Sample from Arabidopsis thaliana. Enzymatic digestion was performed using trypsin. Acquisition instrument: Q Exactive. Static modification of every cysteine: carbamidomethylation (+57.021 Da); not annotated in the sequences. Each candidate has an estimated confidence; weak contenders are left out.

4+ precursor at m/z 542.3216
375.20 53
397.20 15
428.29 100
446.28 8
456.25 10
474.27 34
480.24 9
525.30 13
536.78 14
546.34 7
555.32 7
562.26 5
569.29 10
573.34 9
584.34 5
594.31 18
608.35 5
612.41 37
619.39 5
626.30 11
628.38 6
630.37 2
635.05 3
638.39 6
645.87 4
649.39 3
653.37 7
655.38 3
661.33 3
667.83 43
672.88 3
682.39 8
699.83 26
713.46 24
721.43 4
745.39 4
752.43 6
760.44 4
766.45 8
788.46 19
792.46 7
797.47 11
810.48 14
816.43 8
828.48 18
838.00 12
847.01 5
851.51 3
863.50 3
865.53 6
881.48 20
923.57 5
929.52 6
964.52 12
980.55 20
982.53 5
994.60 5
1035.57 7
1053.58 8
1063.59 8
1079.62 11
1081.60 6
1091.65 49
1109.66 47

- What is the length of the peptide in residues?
  The peptide is 21 residues long.

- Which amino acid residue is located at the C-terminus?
  It is lysine (K).

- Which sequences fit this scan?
  VFQVVGDALKPALDTALPIAK
Match probability: 99%

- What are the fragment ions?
  375.20 = b3, 428.29 = y4, 446.28 = a4, 474.27 = b4, 546.34 = y11-H2O^2, 555.32 = b5-H2O, 573.34 = b5, 612.41 = y6, 619.39 = y12^2, 630.37 = b6, 713.46 = y7, 745.39 = b7, 760.44 = y15-NH3^2, 788.46 = y16-H2O^2, 797.47 = y16^2, 810.48 = y8-H2O, 816.43 = b8, 828.48 = y8, 838.00 = y17-H2O^2, 847.01 = y17^2, 923.57 = y9-H2O, 929.52 = b9, 994.60 = y10-H2O, 1091.65 = y11-H2O, 1109.66 = y11

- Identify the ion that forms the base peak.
  m/z: 428.29 | Ion: y4 | Description: the last 4 residues (PIAK), charge 1+

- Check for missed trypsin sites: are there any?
  No site was missed.